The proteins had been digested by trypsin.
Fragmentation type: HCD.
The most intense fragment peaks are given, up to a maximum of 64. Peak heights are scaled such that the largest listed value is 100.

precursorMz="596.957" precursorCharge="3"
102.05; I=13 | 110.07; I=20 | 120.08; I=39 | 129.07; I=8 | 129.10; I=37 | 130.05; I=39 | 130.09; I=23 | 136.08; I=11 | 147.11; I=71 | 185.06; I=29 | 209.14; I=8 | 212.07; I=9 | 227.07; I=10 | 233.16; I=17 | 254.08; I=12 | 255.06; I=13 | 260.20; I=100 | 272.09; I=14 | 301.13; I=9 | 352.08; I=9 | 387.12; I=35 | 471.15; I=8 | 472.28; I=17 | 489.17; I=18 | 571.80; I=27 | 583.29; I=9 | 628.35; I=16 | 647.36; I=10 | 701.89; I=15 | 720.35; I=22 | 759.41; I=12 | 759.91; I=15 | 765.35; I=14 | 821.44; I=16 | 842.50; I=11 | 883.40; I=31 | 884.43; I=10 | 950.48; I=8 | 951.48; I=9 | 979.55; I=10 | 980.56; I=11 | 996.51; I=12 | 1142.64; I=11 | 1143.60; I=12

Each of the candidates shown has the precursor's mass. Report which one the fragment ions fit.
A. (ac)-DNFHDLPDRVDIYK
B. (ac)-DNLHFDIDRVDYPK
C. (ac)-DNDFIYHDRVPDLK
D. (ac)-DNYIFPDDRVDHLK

Choice C ((ac)-DNDFIYHDRVPDLK).

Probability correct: 99%
Marked peaks:
y1 147.11
y2 260.20
y4 472.28
y9 2+ 571.80
y10 2+ 628.35
y11 2+ 701.89
b2 272.09
b3 387.12
b12 2+ 765.35
y1-H2O 129.10
y1-NH3 130.09
b2-H2O 254.08
b2-NH3 255.06
a1 130.05
internal YH 301.13
imm(H) 110.07
imm(F) 120.08
imm(Y) 136.08